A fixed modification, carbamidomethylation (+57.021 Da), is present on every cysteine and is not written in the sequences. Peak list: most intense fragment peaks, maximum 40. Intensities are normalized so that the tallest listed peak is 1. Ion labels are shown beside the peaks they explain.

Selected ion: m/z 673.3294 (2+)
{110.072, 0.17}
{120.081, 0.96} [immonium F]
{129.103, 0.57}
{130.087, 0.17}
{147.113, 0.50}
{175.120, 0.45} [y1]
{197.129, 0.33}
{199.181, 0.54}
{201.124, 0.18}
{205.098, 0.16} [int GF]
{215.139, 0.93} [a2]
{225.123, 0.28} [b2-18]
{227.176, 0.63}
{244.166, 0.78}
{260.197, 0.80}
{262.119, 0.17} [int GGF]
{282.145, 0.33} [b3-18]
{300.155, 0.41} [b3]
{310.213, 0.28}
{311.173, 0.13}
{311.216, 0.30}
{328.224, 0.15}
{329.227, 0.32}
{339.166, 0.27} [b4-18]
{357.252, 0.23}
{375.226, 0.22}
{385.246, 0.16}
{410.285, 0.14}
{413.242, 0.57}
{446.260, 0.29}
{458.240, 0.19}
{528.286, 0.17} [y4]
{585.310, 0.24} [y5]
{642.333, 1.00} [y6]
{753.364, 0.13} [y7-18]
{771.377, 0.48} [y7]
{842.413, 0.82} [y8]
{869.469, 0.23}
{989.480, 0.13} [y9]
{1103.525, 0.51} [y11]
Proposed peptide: EIGGFAEGGPQQR
ID confidence: 99%
Lower-ranked matches: none close
Modified residues: none; Formula: C57H88N18O20; Theoretical neutral mass: 1344.6422 Da; Precursor error: +1.5 ppm; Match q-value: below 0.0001; Source protein: RNA binding protein (NCU00556, Q7SF93); Position in protein: 297-309; Measured neutral mass: 1344.644 Da

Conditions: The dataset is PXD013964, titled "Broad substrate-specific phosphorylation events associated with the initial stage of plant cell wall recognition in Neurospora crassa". The sample was prepared from Neurospora crassa. Sample details: strain: FGSC 2489; genotype: wild type; medium: Vogel's salts, pre-grown on 2% sucrose; treatment: D-xylose; dose: 2 mM; time: 2 minute. Digestion was done with trypsin. MS used: Q Exactive.